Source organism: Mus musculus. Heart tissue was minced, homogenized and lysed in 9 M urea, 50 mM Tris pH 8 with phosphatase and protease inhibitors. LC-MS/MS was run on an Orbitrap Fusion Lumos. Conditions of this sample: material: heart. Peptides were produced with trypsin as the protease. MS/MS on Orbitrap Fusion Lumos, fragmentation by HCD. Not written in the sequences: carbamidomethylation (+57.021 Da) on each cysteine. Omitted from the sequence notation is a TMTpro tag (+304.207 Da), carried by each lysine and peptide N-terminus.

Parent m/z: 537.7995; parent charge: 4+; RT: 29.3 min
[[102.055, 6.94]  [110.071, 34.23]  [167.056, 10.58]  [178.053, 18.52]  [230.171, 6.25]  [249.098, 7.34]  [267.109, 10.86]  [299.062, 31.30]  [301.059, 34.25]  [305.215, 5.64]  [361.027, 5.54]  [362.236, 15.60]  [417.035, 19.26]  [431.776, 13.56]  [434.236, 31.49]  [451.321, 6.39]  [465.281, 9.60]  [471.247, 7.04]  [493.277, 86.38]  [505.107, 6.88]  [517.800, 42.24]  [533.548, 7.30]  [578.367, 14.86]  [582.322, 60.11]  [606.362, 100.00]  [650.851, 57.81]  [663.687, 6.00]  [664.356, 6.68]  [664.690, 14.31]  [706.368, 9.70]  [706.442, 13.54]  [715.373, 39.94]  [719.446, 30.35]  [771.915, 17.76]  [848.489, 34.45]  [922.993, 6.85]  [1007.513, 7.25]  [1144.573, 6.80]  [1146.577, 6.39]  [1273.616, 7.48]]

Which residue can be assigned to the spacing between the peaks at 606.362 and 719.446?
The residue mass of leucine or isoleucine (L/I) is 113.084, which matches the gap of 113.084.

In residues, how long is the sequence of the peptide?
14 amino acid residues.

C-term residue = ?
Lysine (K).

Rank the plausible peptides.
GMIIEHEGDRPASK - 99%

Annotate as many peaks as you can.
ion	m/z
y1	451.321
y4	706.442
y5(2+)	431.776
y7(2+)	517.800
y8(2+)	582.322
y9(2+)	650.851
y9(3+)	434.236
y10(2+)	715.373
y11(2+)	771.915
b1	362.236
b2	493.277
b3	606.362
b4	719.446
b5	848.489
y10-H2O(2+)	706.368
a2	465.281
a3	578.367
p-NH3(4+)	533.548
int. EH-H2O	249.098
int. EH	267.109
imm. E	102.055
imm. H	110.071
whole tag	305.215

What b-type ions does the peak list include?
b1, b2, b3, b4 and b5.

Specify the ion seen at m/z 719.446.
The signal at m/z 719.446 corresponds to b4, namely the first 4 residues (GMII), charge 1+.